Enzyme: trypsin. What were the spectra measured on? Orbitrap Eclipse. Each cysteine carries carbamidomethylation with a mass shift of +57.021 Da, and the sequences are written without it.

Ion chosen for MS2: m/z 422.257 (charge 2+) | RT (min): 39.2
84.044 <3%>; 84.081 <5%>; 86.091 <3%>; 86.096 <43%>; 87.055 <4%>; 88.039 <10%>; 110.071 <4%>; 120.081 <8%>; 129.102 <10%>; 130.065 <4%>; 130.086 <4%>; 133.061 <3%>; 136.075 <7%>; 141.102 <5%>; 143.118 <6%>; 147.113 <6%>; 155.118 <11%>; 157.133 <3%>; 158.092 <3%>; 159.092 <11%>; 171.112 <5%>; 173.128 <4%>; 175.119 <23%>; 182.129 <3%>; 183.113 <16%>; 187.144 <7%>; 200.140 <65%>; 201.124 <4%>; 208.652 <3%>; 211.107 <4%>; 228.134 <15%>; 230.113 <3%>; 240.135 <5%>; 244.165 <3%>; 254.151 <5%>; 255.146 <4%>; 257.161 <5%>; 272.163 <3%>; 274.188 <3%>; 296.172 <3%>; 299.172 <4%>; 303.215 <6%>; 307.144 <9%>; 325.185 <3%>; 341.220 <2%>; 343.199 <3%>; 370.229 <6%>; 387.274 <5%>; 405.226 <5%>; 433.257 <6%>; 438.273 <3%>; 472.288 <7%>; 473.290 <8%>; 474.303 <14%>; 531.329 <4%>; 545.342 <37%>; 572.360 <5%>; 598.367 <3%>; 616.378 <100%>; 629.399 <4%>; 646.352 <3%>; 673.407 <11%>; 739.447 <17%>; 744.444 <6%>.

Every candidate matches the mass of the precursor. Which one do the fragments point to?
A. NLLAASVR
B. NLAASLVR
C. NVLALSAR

NLAASLVR, listed as B. b and y ions matched to peaks: 5 for A, 8 for B and 2 for C.

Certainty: confident
Ions assigned: {"86.096": "immonium L/I", "87.055": "a1", "158.092": "y1-NH3", "173.128": "internal-SL-CO", "175.119": "y1", "183.113": "internal-SL-H2O", "200.140": "a2", "201.124": "internal-SL", "211.107": "b2-NH3", "228.134": "b2", "230.113": "internal-AAS", "254.151": "internal-ASL-H2O", "257.161": "y2-NH3", "272.163": "internal-ASL", "274.188": "y2", "299.172": "b3", "343.199": "internal-LAAS", "387.274": "y3", "474.303": "y4", "545.342": "y5", "598.367": "y6-H2O", "616.378": "y6"}